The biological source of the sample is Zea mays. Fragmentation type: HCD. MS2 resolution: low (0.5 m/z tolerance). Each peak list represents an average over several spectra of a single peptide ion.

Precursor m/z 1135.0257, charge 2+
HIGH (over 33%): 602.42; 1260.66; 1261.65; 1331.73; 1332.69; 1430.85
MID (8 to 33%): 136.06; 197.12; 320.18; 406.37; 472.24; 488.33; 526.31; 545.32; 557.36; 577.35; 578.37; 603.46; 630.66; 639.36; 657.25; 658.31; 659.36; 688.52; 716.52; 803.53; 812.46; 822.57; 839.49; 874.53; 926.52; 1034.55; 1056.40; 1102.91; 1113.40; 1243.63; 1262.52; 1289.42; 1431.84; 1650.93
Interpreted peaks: [(136.06, "Y immonium"), (406.37, "y4"), (472.24, "b5"), (488.33, "y5-NH3"), (602.42, "y6"), (603.46, "y6 isotope"), (658.31, "b7-H2O"), (716.52, "y7"), (803.53, "y8"), (839.49, "b8"), (874.53, "y9"), (1034.55, "y10"), (1243.63, "y12-NH3"), (1260.66, "y12"), (1261.65, "y12 isotope"), (1331.73, "y13"), (1332.69, "y13 isotope"), (1430.85, "y14"), (1431.84, "y14 isotope"), (1650.93, "y16")]
ID: GDLGEFGYVAPEC(+57.02)ASNPVGTTK
Certainty: very high, 99%
PTMs: carbamidomethylation on C13; Residues whose order the peaks leave open: G1-E5, G7-Y8, P11-E12, P17-V18, G19-K22